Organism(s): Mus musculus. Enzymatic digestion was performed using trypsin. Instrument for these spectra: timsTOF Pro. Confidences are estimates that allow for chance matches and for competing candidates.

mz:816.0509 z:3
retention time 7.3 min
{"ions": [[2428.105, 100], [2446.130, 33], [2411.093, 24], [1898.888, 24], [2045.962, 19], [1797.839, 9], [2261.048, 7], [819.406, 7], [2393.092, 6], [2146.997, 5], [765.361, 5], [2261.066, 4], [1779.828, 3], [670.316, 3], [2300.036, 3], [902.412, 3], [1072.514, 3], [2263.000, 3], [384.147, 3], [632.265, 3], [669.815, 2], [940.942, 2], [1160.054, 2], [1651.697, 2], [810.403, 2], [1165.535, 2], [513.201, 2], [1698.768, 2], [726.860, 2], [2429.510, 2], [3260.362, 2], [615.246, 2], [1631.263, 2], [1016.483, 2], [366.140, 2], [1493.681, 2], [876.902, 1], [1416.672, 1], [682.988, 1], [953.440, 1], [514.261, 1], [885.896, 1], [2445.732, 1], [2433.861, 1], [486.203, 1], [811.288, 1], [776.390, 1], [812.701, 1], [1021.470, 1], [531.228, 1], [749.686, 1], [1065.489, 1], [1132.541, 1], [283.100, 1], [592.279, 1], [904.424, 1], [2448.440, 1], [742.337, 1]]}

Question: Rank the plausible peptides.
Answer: QGNTFTC(+57.02)SVLHEGLHNHHTEK [very high, 99%]

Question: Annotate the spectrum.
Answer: y(4) 514.261; y(6) 765.361; y(7) 902.412; y(9) 1072.514; y(11)++ 669.815; y(14)++ 819.406; y(15) 1797.839; y(16) 1898.888; y(17) 2045.962; y(18) 2146.997; y(19) 2261.048; b(20) 2300.036; y(10)-H2O++ 592.279; y(14)-H2O++ 810.403; y(15)-H2O 1779.828; y(16)-H2O++ 940.942; y(18)-NH3++ 1065.489; b(3)-NH3 283.100; b(4)-NH3 384.147; b(6)-NH3 632.265; parent 2446.130; y(11)++ isotope 670.316

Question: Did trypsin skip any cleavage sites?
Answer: No, none.

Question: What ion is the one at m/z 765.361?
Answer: What appears at m/z 765.361 is y(6), namely the last 6 residues (NHHTEK), charge 1+.

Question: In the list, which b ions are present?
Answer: b20.